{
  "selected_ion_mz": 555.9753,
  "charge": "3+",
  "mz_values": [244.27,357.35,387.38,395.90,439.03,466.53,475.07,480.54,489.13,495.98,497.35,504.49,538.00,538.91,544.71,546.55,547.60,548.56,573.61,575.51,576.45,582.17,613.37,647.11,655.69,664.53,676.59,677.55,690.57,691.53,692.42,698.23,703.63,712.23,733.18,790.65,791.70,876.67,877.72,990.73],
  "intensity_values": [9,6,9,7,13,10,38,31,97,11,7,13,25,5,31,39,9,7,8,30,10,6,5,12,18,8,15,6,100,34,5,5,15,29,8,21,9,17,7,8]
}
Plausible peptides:
- AIHILQNWDAFLPK (high, 99%)
Formula: C80H120N20O19
Mass error: +0.1 ppm
Intensity explained: 69%
Backbone bonds with an ion: 8 of 13
Measured neutral mass: 1664.904 Da
Residues whose order the peaks leave open: A1-L5, P13-K14
Ion assignments: y2 (244.27); y3 (357.35); b7 2+ (395.90); y7 2+ (439.03); b8 2+ (489.13); y8 2+ (495.98); y4 (504.49); b9 2+ (546.55); b5 (548.56); y5 (575.51); y5 isotope (576.45); b10 2+ (582.17); b11 2+ (655.69); b6 (676.59); b6 isotope (677.55); y6 (690.57); y6 isotope (691.53); b12 2+ (712.23); b7 (790.65); b7 isotope (791.70); y7 (876.67); y7 isotope (877.72); y8 (990.73)

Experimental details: The analysed material came from Selaginella moellendorffii. Sample conditions: run type: fraction series; material: green tissue; extract: native protein extract, size exclusion chromatography; fraction: SEC fraction 20. Protein digestion was performed with trypsin. Which instrument? Orbitrap Fusion Lumos. Low-resolution MS/MS; allow 0.5 m/z on fragment masses.